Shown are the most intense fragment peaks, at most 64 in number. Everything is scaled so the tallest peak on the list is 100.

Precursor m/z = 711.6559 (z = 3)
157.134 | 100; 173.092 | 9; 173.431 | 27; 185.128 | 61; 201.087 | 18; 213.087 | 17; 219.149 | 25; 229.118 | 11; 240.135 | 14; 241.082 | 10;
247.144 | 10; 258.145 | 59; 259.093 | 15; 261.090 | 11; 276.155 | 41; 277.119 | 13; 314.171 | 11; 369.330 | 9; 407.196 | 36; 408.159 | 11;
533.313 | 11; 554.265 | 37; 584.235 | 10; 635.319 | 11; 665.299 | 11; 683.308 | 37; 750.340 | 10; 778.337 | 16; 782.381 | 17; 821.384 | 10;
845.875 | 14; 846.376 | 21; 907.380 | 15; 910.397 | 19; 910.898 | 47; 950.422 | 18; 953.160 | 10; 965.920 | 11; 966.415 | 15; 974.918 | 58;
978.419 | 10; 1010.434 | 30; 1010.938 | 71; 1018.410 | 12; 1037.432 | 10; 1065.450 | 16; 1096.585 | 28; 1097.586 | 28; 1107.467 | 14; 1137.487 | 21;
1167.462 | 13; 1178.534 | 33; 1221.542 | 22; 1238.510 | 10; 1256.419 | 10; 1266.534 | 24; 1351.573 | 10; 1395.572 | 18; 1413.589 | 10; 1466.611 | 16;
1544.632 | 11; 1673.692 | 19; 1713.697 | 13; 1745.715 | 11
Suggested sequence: LAEQ[Deamidated]AERYEEMVEFMEK (confidence 0.95)
Modifications: deamidation on Q4
Formula: C92H141N21O33S2
Intensity explained: 55%
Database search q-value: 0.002
Protein match: 14-3-3 domain-containing protein (BVRB_6g155820, A0A0J8BBQ5)
Residues: 17-33
Peak identities:
- y2, 276.155
- y3, 407.196
- y4, 554.265
- y5, 683.308
- y6, 782.381
- y13++, 845.875
- y14++, 910.397
- y15++, 974.918
- y16++, 1010.434
- b2, 185.128
- b3, 314.171
- b11, 1351.573
- y2-H2O, 258.145
- y5-H2O, 665.299
- y15-H2O++, 965.920
- a2, 157.134
- internal AE-CO, 173.092
- internal AE, 201.087
- internal VE, 229.118
- internal EQ[Deamidated]-H2O, 241.082
- internal EQ[Deamidated], 259.093
- internal EM, 261.090
- internal EF, 277.119
- internal EFM, 408.159
- y13++ M+1, 846.376
- y15-H2O++ M+1, 966.415
- y16++ M+1, 1010.938

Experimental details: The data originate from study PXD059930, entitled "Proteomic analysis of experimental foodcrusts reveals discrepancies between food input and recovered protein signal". Salmon, beef fat and beetroot were mixed in 20% steps (21 mixtures), cooked repeatedly in ceramic vessels and the charred foodcrust was sampled after the 1st, 5th and 9th cooking and after 52 days of burial. Proteomics tested how well the recovered proteins reflect the food input. This deposit holds a few food reference runs and a foodcrust run. enzyme=trypsin. MS2 spectra: HCD, acquired on Orbitrap Fusion.